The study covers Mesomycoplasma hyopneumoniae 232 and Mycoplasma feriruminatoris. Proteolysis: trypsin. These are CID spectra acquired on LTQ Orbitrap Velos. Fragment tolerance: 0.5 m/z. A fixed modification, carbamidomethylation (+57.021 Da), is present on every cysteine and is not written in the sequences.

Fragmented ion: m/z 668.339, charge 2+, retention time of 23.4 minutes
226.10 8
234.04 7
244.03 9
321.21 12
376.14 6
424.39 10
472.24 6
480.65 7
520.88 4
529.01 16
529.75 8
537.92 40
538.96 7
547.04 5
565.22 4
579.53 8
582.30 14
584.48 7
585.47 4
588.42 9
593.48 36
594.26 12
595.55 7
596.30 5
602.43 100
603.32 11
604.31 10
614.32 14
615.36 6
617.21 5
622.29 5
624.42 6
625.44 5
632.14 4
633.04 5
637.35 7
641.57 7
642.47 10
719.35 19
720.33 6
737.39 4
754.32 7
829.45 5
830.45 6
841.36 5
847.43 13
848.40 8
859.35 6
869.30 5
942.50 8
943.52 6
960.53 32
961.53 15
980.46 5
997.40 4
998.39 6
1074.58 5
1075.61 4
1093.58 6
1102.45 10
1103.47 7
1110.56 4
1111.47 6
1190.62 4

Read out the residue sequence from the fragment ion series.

At charge 2+, a precursor m/z of 668.339 gives a neutral mass of 1334.663 Da.

y-ion series, C-terminus onward, starting at 19.018 (water plus a proton):
y(n) 376.14: +357.12 = an unassigned stretch
y(n) 617.21: +241.07 = possibly K/Q + L/I
y(n) 754.32: +137.11 = H
y(n) 869.30: +114.98 = D
y(n) 997.40: +128.10 = K/Q
y(n) 1110.56: +113.16 = L/I
MH+ minus the last y ion: 225.11 = possibly K/Q + P

Take a proton (1.007) as the start and read the b series from the N-terminus:
b2 226.10: +225.09 = possibly K/Q + P
b(n) 582.30: +356.20 = an unassigned stretch
b(n) 719.35: +137.05 = H
b(n) 847.43: +128.08 = K/Q
b(n) 960.53: +113.10 = L/I
b(n) 1074.58: +114.05 = N
From the final b ion to the full peptide (MH+, water subtracted): 243.08 = possibly D + K/Q, or E + N, or G + W, or R + S

Combined: [gap 225.09]L(K/Q)DH(K/Q)LN[gap 243.08]. These steps give only the mass of each gap. L is written for L/I.

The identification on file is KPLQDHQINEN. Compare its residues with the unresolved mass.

Gap 225.09 -> KP (225.148)
Gap 243.08 -> EN (243.086)
Peptide mass: 1334.658 Da (calculated).

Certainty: 99%
Annotation:
  602.43 b10^2
  537.92 b9^2
  593.48 b10-H2O^2
  960.53 b8
  719.35 b6
  961.53 b8 isotope
  582.30 b5
  847.43 b7
  321.21 b3-H2O
  424.39 b7^2
  244.03 y2-H2O
  226.10 b2
  942.50 b8-H2O
  848.40 b7 isotope
  754.32 y6
  720.33 b6 isotope
  830.45 b7-NH3
  376.14 y3
  617.21 y5
  980.46 y8-NH3
  869.30 y7
  1074.58 b9
  829.45 b7-H2O
  1110.56 y9
  997.40 y8
  737.39 y6-NH3
  565.22 b5-NH3